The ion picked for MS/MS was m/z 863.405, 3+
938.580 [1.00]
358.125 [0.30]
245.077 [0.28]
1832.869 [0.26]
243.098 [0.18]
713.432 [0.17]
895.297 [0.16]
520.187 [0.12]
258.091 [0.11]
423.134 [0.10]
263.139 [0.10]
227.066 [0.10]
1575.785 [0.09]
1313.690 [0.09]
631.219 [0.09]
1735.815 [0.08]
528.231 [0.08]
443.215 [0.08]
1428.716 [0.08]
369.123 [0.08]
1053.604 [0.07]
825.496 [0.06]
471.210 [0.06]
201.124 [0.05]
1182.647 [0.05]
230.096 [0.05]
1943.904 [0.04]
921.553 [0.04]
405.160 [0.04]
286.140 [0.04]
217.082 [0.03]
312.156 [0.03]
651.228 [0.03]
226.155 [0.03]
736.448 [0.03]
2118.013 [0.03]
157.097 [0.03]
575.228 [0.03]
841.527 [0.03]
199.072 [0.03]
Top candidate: (ac)-AEDIGVEPC(cam)FDMEDPKPRKEAL, probability 0.99
Theoretical neutral mass: 2587.1934 Da; Cleavages seen: 14 of 21; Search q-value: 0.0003; Source protein: CCHC-type domain-containing protein (CELE_F07E5.5, P91223); Taxon: Caenorhabditis elegans; Observed mass: 2587.193 Da; Order not fixed by the main ion series: A1-E2, V6-E7, P17-L22
Interpreted peaks:
938.580 [1.00] (y8)
358.125 [0.30] (b3)
245.077 [0.28] (int. ED)
1832.869 [0.26] (y15)
243.098 [0.18] (b2)
713.432 [0.17] (y6)
895.297 [0.16] (?)
520.187 [0.12] (int. PC(cam)FD)
258.091 [0.11] (int. PC(cam))
423.134 [0.10] (int. C(cam)FD)
263.139 [0.10] (?)
227.066 [0.10] (int. ED-H2O)
1575.785 [0.09] (y13)
1313.690 [0.09] (y11)
631.219 [0.09] (?)
1735.815 [0.08] (y14)
528.231 [0.08] (b5)
443.215 [0.08] (a4)
1428.716 [0.08] (y12)
369.123 [0.08] (?)
1053.604 [0.07] (y9)
825.496 [0.06] (?)
471.210 [0.06] (b4)
201.124 [0.05] (?)
1182.647 [0.05] (y10)
230.096 [0.05] (int. PC(cam)-CO)
1943.904 [0.04] (y16-H2O)
921.553 [0.04] (y8-NH3)
405.160 [0.04] (int. PC(cam)F)
286.140 [0.04] (int. DIG)
217.082 [0.03] (int. ED-CO)
312.156 [0.03] (?)
651.228 [0.03] (int. PC(cam)FDM)
226.155 [0.03] (int. PK)
736.448 [0.03] (int. PKPRKE)
2118.013 [0.03] (y18)
157.097 [0.03] (int. GV)
575.228 [0.03] (?)
841.527 [0.03] (y7)
199.072 [0.03] (?)

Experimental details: Origin (species): Caenorhabditis elegans. Experimental condition: strain: syp-4::ha(ie29); gfp::cosa-1(meIs8); genotype: HA-tagged SYP-4, GFP-tagged COSA-1; material: meiotic nuclei from germline; time: young adult (48 hours after L1); medium: peptone-enriched nematode growth medium with E. coli OP50; treatment: bait: anti-HA antibody (SYP-4::HA); extract: anti-HA immunoprecipitation, in-gel digestion. Digestion was done with chymotrypsin.